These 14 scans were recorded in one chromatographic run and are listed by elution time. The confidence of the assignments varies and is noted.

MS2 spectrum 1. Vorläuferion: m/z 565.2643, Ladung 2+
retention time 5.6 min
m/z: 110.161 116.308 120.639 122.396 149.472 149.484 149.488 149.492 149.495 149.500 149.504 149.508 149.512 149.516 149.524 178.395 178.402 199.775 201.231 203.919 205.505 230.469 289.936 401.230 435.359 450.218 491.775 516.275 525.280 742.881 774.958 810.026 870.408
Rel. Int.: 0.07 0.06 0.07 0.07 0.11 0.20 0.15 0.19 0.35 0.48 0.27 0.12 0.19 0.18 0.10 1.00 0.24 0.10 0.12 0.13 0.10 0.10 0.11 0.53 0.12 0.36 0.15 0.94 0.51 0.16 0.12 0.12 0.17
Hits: no peptide assigned

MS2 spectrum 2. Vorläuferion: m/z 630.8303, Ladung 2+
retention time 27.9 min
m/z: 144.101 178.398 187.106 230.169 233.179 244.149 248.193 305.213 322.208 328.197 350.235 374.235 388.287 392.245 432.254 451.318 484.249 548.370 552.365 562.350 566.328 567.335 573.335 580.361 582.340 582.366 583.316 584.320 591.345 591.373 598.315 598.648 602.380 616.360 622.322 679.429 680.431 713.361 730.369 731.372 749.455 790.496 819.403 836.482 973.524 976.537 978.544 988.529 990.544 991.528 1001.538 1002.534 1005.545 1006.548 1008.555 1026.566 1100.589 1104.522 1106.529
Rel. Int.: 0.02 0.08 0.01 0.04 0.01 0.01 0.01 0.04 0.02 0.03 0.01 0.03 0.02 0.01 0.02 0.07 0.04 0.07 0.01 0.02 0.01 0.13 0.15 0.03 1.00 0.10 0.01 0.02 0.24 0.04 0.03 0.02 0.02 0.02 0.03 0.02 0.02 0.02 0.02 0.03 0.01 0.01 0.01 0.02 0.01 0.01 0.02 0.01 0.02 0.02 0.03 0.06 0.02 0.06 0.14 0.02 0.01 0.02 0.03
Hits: no reliable match

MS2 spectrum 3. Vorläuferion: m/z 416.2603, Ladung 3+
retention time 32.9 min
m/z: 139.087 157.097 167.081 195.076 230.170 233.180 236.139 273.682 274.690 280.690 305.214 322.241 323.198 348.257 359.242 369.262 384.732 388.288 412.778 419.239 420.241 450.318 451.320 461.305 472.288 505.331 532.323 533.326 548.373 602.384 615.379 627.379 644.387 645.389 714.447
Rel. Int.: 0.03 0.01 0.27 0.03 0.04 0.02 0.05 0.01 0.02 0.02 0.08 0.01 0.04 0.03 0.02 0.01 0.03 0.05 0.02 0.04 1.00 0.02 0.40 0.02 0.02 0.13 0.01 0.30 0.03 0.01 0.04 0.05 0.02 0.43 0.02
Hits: no confident match

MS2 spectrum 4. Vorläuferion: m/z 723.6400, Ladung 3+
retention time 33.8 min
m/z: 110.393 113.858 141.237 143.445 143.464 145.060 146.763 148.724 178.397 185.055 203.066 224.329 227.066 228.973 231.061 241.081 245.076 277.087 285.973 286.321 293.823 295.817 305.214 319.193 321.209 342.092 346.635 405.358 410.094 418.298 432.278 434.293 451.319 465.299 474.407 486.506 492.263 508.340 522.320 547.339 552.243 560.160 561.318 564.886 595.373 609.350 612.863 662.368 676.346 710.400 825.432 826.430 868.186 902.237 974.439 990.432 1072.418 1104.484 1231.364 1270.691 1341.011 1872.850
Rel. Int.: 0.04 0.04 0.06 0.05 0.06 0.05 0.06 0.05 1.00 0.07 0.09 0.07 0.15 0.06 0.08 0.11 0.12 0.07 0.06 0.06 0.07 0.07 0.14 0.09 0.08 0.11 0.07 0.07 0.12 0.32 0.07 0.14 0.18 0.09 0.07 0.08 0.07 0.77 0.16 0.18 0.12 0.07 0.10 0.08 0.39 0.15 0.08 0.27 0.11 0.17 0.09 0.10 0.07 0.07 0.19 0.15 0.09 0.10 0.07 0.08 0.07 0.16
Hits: no confident match

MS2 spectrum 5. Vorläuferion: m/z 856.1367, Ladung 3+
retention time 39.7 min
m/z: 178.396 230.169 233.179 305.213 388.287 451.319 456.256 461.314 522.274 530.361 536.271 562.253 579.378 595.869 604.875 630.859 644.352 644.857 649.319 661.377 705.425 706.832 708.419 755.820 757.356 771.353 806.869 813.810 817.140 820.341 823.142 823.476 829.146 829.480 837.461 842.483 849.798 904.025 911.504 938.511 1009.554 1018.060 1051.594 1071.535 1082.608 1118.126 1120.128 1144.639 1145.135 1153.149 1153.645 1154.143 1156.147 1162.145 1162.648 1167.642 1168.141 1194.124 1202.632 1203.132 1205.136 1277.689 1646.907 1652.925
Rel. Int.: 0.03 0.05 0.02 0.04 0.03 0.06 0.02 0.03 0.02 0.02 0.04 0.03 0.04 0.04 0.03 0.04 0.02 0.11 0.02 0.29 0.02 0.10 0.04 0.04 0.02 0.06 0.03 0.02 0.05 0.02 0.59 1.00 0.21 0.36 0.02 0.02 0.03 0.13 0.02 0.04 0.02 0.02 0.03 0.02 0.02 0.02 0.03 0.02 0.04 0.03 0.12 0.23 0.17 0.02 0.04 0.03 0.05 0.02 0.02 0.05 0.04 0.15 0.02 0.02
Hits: unassigned

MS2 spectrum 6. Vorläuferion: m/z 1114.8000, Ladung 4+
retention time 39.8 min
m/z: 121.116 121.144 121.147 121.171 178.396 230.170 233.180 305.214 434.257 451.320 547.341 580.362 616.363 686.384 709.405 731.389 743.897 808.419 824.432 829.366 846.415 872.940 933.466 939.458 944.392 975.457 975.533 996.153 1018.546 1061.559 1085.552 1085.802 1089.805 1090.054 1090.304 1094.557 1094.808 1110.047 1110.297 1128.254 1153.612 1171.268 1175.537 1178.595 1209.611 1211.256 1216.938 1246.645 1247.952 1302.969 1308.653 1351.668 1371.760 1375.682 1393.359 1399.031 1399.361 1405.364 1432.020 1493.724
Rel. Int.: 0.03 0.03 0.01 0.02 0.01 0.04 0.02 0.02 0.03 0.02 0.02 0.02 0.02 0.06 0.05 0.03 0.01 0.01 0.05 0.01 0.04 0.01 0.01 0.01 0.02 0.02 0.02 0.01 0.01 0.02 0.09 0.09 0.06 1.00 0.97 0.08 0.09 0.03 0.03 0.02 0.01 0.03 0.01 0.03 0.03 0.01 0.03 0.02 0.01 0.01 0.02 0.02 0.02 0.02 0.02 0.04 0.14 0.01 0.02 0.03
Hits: no reliable match

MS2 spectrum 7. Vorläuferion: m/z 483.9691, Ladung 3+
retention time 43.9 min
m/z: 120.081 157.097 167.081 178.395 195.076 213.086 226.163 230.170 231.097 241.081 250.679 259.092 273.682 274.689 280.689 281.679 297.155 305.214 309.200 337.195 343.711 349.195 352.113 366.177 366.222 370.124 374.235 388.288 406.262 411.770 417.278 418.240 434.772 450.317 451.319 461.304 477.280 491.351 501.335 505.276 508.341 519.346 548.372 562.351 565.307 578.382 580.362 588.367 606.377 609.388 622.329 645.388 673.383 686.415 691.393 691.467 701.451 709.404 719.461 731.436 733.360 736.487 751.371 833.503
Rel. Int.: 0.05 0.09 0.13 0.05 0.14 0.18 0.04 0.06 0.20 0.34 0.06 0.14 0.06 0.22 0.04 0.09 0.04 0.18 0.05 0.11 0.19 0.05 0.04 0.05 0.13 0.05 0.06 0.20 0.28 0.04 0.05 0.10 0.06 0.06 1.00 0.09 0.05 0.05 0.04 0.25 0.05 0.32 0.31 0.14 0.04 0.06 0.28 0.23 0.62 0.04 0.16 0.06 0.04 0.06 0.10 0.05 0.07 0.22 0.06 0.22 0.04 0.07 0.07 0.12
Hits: no peptide assigned

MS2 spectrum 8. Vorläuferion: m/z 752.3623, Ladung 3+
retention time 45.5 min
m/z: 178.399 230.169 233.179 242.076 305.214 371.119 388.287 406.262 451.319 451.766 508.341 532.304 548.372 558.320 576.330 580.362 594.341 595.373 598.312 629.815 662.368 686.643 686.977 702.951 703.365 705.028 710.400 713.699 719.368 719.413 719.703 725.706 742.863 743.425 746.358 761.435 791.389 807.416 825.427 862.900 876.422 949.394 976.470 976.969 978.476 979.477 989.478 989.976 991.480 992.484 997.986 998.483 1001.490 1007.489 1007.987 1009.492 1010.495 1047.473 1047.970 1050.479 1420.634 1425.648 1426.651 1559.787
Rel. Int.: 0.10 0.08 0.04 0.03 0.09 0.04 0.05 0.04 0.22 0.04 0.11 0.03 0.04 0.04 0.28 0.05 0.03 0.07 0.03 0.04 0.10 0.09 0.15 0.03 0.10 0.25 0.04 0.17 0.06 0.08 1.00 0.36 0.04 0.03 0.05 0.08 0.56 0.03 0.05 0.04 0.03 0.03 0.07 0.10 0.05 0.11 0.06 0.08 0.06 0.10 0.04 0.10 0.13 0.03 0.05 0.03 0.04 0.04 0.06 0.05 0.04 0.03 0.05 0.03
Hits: no reliable match

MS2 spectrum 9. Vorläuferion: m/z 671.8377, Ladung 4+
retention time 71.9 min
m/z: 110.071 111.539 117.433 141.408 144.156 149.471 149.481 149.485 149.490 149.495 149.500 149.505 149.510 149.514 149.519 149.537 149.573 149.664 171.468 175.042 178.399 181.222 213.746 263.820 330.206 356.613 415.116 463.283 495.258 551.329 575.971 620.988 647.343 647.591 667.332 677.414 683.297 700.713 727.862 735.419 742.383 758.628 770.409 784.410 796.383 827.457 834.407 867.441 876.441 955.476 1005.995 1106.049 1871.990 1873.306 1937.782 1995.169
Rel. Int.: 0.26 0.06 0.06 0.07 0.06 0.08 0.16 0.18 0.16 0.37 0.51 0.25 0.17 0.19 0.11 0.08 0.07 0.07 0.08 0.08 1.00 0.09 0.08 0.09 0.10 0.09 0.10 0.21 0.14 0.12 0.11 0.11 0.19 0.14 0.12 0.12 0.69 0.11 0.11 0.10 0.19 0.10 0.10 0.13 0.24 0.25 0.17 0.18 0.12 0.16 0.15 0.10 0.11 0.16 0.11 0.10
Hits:
1. (+304.21)-ASLTELDS(+79.97)PRLPSHLSEYER (very high)
Peaks accounted for:
110.071: immonium H
463.283: b2
495.258: y12+++
551.329: internal PRLPS
647.343: parent-H3PO4++++
647.591: parent-H3PO4++++ 13C
667.332: parent-H2O++++
677.414: b4
683.297: y5
727.862: b10++
735.419: b11-H3PO4++
742.383: y12++
784.410: b11++
796.383: y6
827.457: b13-H3PO4++
834.407: y14-H3PO4++
867.441: b13-H2O++
876.441: b13++
955.476: y16-H3PO4++
1005.995: y17-H3PO4++
1106.049: y19-H3PO4++

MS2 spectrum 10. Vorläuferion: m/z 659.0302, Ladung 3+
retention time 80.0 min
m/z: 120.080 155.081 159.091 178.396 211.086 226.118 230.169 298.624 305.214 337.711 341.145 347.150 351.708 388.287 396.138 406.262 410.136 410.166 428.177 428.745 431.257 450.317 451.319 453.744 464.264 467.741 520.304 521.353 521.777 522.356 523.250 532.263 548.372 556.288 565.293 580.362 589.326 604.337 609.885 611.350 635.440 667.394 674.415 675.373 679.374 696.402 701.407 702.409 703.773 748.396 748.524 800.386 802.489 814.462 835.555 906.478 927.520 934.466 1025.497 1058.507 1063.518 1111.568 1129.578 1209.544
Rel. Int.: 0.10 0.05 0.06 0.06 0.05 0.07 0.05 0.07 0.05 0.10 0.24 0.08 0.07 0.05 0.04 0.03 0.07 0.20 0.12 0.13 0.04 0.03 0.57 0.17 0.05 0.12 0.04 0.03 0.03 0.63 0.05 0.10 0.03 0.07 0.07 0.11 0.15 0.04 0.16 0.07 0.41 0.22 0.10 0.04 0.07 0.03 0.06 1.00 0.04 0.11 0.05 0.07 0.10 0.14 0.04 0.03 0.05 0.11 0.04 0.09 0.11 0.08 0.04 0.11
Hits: no confident match

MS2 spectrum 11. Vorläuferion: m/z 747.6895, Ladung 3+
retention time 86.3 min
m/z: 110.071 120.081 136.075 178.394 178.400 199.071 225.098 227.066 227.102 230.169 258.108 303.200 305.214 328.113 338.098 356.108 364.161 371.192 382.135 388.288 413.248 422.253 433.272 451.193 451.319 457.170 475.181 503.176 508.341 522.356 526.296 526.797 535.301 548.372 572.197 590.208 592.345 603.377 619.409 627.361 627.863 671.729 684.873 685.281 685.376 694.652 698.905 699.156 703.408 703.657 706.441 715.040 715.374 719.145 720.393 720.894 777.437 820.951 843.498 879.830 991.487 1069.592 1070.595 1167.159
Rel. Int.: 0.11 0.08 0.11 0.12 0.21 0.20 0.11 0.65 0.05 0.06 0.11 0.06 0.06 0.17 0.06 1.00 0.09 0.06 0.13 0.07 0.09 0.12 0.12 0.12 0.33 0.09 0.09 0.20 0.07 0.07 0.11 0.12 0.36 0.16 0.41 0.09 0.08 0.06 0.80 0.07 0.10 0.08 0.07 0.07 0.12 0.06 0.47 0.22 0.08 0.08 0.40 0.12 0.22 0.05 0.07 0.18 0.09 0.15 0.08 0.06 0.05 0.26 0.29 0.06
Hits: unidentified

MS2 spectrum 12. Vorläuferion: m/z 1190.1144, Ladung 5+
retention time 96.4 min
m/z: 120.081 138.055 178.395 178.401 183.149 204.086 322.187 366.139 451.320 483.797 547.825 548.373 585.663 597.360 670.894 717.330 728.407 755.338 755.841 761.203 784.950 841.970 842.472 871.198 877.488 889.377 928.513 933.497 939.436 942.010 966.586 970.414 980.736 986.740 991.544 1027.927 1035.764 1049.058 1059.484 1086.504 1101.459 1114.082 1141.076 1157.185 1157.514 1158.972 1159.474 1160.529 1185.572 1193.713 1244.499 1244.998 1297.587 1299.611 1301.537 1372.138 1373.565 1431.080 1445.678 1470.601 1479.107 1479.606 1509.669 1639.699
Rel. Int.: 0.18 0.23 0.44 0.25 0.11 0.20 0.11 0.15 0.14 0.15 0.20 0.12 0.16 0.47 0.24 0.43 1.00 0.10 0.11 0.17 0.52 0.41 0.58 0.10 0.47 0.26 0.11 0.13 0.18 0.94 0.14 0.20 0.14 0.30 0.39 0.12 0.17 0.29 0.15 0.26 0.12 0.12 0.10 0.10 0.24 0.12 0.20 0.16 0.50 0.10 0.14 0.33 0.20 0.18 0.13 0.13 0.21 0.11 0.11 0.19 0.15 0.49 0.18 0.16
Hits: unknown

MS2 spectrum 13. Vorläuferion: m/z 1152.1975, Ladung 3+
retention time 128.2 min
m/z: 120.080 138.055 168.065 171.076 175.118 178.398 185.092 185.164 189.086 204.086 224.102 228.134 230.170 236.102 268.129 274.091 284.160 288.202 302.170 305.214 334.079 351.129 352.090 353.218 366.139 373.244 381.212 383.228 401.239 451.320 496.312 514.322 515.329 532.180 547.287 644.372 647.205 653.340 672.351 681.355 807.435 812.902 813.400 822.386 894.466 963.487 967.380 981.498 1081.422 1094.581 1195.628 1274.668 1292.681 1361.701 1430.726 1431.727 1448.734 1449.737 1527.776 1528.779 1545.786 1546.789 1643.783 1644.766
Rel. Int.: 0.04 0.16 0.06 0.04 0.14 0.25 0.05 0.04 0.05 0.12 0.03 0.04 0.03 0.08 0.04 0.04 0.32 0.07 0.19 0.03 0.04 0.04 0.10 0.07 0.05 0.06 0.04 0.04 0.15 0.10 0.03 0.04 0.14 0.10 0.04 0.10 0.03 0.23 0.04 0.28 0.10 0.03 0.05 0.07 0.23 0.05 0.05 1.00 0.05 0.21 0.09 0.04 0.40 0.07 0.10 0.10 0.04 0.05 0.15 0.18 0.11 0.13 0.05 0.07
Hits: no peptide assigned

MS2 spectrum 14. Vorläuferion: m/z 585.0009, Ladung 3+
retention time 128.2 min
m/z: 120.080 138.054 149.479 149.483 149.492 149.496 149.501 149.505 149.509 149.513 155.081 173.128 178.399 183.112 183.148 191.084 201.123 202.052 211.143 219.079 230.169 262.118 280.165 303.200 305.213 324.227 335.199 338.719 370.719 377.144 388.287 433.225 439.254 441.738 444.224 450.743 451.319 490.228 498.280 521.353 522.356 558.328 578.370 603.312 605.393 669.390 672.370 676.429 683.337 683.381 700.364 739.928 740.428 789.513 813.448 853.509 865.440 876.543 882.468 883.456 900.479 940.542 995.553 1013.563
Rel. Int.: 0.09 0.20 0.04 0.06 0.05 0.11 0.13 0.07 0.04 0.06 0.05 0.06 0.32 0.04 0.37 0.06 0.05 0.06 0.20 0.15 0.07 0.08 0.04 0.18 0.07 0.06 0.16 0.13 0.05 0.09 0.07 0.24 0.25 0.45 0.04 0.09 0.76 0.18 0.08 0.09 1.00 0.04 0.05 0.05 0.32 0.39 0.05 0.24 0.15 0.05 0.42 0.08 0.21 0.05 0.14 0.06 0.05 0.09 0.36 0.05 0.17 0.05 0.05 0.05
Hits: no reliable match

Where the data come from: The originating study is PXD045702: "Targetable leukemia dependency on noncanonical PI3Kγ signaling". Organism of origin: Homo sapiens. Sample conditions: extract: phosphopeptide enrichment (Fe-NTA). Peptides were produced with trypsin as the protease. Acquisition details: instrument Orbitrap Fusion Lumos, fragmentation HCD.